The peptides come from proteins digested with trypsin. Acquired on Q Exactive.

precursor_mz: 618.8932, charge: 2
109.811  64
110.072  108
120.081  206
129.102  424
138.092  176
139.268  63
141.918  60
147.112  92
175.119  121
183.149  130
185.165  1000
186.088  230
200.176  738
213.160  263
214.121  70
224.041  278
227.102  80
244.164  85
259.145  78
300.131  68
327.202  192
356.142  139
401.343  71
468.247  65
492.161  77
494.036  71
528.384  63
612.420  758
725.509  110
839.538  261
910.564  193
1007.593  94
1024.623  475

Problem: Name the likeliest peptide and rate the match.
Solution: IVNANLPIVRK, 99%

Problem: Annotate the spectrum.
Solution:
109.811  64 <?>
110.072  108 <?>
120.081  206 <?>
129.102  424 <y1-18>
138.092  176 <?>
139.268  63 <?>
141.918  60 <?>
147.112  92 <y1>
175.119  121 <?>
183.149  130 <?>
185.165  1000 <a2>
186.088  230 <int(NA)>
200.176  738 <?>
213.160  263 <b2>
214.121  70 <int(VN)>
224.041  278 <?>
227.102  80 <?>
244.164  85 <?>
259.145  78 <?>
300.131  68 <int(NAN)>
327.202  192 <b3>
356.142  139 <?>
401.343  71 <?>
468.247  65 <?>
492.161  77 <?>
494.036  71 <?>
528.384  63 <?>
612.420  758 <y5>
725.509  110 <y6>
839.538  261 <y7>
910.564  193 <?>
1007.593  94 <y9-17>
1024.623  475 <y9>

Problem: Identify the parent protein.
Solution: Threonine--tRNA ligase 1 (thrS, P18255), residues 130 to 140.

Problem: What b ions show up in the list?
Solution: b2 and b3.

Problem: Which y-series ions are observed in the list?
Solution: y1, y5, y6, y7 and y9.